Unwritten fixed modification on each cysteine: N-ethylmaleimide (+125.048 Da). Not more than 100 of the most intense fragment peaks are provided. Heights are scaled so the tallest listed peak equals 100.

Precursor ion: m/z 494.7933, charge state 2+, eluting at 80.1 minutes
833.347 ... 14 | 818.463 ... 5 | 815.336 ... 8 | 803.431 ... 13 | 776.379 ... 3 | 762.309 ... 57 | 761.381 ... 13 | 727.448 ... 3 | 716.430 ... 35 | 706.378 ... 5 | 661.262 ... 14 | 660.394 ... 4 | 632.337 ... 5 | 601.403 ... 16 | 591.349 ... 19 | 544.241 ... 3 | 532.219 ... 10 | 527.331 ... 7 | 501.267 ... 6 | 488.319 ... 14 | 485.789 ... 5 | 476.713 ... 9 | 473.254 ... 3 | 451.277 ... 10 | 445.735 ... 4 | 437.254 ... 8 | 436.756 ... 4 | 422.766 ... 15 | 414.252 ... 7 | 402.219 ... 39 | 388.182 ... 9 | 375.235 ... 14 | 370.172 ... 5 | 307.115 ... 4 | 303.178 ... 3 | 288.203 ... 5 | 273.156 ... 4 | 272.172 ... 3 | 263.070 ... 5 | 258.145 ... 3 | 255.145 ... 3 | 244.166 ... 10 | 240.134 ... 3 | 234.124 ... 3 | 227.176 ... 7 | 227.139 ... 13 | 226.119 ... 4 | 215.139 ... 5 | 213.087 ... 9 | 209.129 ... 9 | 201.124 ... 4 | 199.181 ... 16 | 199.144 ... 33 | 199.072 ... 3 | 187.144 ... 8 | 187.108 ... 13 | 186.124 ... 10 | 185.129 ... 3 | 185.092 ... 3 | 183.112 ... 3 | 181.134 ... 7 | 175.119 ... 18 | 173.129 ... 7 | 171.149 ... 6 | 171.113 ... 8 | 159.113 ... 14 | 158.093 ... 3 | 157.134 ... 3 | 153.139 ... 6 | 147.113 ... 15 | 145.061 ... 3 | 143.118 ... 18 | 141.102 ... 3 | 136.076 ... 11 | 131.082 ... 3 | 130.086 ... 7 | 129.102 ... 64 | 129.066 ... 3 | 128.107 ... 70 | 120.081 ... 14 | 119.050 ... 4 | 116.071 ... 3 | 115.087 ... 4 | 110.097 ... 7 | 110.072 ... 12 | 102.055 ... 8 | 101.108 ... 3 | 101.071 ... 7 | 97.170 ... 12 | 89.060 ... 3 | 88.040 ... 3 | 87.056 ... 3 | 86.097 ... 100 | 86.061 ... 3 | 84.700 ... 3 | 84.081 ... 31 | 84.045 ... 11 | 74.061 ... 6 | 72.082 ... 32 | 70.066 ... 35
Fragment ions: 175.119 = y1 +R, 288.203 = y2 +L, 375.235 = y3 +S, 488.319 = y4 +I, 601.403 = y5 +L, 716.430 = y6 +D, 422.766 = y7++ +K, 451.277 = y8++ +G, 145.061 = b2 +SG, 273.156 = b3 +K, 388.182 = b4 +D, 501.267 = b5 +L, 158.093 = y1-NH3, 414.252 = y7-NH3++, 255.145 = b3-H2O, 370.172 = b4-H2O, 485.789 = parent-H2O++, 84.081 = imm. K-NH3, 86.097 = imm. L/I, 88.040 = imm. D, 101.108 = imm. K
Putative peptide: SGKDLISLR
Estimated confidence: 99%
Modifications: none
Elemental formula: C42H77N13O14
Calculated monoisotopic mass: 987.5713 Da
Precursor mass error: +0.8 ppm
Bonds covered: 8 of 8
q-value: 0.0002
Source protein: Short stop, isoform H (shot, A1Z9J3)
Residues: 5474-5482
Protein's organism: Drosophila melanogaster

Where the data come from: Derived from Drosophila melanogaster. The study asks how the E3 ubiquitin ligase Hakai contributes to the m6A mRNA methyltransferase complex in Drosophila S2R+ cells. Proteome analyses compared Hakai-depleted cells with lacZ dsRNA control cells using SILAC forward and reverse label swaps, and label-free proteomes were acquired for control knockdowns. Experimental condition: strain: S2R+; material: cells; genotype: control knockdown (lacZ dsRNA). Proteins were proteolysed with trypsin. MS/MS on Q Exactive Plus, fragmentation by HCD.